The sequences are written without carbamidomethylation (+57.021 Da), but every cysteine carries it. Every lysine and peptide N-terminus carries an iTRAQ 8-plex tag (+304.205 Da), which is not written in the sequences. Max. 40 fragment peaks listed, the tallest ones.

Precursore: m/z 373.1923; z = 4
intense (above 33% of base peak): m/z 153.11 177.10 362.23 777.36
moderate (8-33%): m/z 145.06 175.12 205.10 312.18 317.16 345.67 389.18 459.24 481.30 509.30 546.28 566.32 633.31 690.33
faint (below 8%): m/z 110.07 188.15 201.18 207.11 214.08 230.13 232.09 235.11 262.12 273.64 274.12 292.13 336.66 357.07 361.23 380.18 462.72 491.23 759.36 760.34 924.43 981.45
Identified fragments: [(110.07, "H immonium"), (145.06, "internal SG"), (175.12, "y1"), (177.10, "internal FG-28"), (205.10, "internal FG"), (207.11, "internal FS-28"), (214.08, "internal SGS-18"), (230.13, "y3^2"), (232.09, "internal SGS"), (235.11, "internal FS"), (273.64, "y4^2"), (292.13, "internal GFS"), (312.18, "y2"), (317.16, "y5^2"), (336.66, "y6-18^2"), (345.67, "y6^2"), (362.23, "b1"), (380.18, "y7-18^2"), (389.18, "y7^2"), (459.24, "y3"), (462.72, "y8^2"), (481.30, "a2"), (491.23, "y9^2"), (509.30, "b2"), (546.28, "y4"), (566.32, "b3"), (633.31, "y5"), (690.33, "y6"), (759.36, "y7-18"), (760.34, "y7-17"), (777.36, "y7"), (924.43, "y8"), (981.45, "y9")]
Candidate: GFGFSGSSFHR [confident, 99%]
PTMs: only the fixed ones
Calculated mass: 1488.7417 Da
Precursor error: -1.1 ppm
Matched intensity: 86%
Backbone bonds with an ion: 10 of 10
Protein: Peptidyl-prolyl cis-trans isomerase (PHATRDRAFT_43152, B7FQT3)
Location: 45-55
Protein's organism: Phaeodactylum tricornutum
Measured neutral mass: 1488.740 Da

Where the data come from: The sample was prepared from Phaeodactylum tricornutum. Experimental condition: material: cells. Protease: trypsin. Analysis was carried out on LTQ Orbitrap Velos.